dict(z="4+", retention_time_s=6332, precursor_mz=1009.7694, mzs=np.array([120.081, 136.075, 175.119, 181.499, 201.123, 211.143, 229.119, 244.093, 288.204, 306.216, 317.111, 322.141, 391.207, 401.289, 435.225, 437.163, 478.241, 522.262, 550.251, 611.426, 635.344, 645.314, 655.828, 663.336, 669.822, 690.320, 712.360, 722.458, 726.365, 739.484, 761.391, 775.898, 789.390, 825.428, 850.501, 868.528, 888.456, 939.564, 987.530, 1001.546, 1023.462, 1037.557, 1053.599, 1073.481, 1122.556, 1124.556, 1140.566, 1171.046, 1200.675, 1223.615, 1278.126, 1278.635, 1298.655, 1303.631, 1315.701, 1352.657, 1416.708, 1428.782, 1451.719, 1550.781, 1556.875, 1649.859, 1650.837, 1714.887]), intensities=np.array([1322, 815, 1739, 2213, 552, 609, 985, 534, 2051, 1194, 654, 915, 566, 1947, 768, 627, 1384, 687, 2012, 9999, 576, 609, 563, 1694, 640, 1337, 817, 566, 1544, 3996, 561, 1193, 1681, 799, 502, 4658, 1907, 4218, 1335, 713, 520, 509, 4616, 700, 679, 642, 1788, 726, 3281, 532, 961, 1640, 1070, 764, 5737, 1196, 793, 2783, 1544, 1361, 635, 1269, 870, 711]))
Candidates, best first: {"LDTGYIPGHVSPDVVVSDKINDGTQLDFNAEQPLLLR": 0.80, "LDTGYIPGHVSPDVVVSDNINEGTQLDFNAEQPLLLR": 0.10}
Precursor neutral mass: 4035.048 Da
Peak annotations (top candidate): 120.081 -> F immonium; 136.075 -> Y immonium; 175.119 -> y1; 201.123 -> a2; 211.143 -> IP internal; 229.119 -> b2; 288.204 -> y2; 306.216 -> y5++; 322.141 -> TGY internal; 391.207 -> PGHV internal; 401.289 -> y3; 435.225 -> TGYI internal; 478.241 -> PGHVS internal; 550.251 -> b5; 611.426 -> y5; 635.344 -> a6; 663.336 -> b6; 722.458 -> y6-NH3; 726.365 -> b14++; 739.484 -> y6; 775.898 -> b15++; 825.428 -> b16++; 868.528 -> y7; 939.564 -> y8; 1053.599 -> y9; 1122.556 -> b11-H2O; 1140.566 -> b11; 1200.675 -> y10; 1315.701 -> y11; 1352.657 -> b13; 1428.782 -> y12; 1451.719 -> b14; 1550.781 -> b15; 1649.859 -> b16

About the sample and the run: The sample comes from Toxoplasma gondii ME49. Experimental condition: strain: ME49; extract: in-gel tryptic digest. Digestion of the proteins employed trypsin. These spectra were measured on Orbitrap Eclipse.